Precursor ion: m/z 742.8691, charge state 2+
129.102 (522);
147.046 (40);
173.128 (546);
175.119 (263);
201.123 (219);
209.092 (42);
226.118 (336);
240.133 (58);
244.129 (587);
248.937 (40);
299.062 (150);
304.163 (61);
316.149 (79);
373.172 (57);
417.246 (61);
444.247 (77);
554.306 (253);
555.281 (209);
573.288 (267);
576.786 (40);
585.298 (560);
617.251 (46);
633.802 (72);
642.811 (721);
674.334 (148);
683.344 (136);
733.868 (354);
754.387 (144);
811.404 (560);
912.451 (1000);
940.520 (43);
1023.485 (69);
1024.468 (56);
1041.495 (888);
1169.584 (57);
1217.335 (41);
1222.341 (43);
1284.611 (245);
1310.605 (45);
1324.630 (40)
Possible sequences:
1) SIDKETGAEHLER [firm]
Mods: none
Molecular formula: C61H101N19O24
Precursor error: -2.0 ppm
Taxon: Paracoccus denitrificans
Fragment annotation: a2 at 173.128 | y1 at 175.119 | b2 at 201.123 | int. DK at 244.129 | y2 at 304.163 | b3 at 316.149 | int. DKE at 373.172 | y3 at 417.246 | b4 at 444.247 | y4 at 554.306 | b5-H2O at 555.281 | b5 at 573.288 | y10-NH3²⁺ at 576.786 | y10²⁺ at 585.298 | y11-H2O²⁺ at 633.802 | y11²⁺ at 642.811 | b6 at 674.334 | y5 at 683.344 | precursor-H2O²⁺ at 733.868 | y6 at 754.387 | y7 at 811.404 | y8 at 912.451 | y9-H2O at 1023.485 | y9-NH3 at 1024.468 | y9 at 1041.495 | y10 at 1169.584 | y11 at 1284.611 | b12 at 1310.605

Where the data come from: organism=Paracoccus denitrificans SD1. Conditions of this sample: material: cells. Cleaved with trypsin. The peptide ions were fragmented by HCD; the mass spectrometer was Orbitrap Exploris 480.